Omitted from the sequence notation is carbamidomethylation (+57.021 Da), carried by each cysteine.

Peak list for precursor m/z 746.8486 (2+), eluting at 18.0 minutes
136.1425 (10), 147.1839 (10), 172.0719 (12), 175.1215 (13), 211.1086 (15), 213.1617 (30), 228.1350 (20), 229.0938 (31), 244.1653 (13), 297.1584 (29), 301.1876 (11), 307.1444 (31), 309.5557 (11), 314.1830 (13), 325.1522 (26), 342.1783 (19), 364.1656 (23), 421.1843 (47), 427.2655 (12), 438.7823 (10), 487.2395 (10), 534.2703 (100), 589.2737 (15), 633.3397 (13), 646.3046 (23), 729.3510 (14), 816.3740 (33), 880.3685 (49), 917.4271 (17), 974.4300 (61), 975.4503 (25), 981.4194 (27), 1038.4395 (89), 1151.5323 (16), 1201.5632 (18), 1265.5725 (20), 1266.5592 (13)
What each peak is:
m/z 244.1653: y2
m/z 301.1876: y3
m/z 589.2737: y5
m/z 646.3046: y6
m/z 880.3685: y8
m/z 981.4194: y9
m/z 1038.4395: y10
m/z 1151.5323: y11
m/z 1265.5725: y13
m/z 228.1350: b2
m/z 342.1783: b4
m/z 816.3740: y8-64
m/z 1201.5632: y13-64
m/z 211.1086: b2-17
m/z 325.1522: b4-17
m/z 314.1830: a4
m/z 229.0938: NGG internal
Candidate: LNGGLGTSM[Oxidation]GCQGPK (confidence 99%)
PTMs: oxidation on M9; Calculated monoisotopic mass: 1491.6810 Da; Precursor error: +1.1 ppm; Share of listed intensity explained: 47%; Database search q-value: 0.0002; Neutral mass: 1491.683 Da; Order taken from the database: L1-N2, S8-M9, C11-Q12, P14-K15

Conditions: The proteins underwent trypsin digestion. The experiment used Q Exactive HF as its mass spectrometer.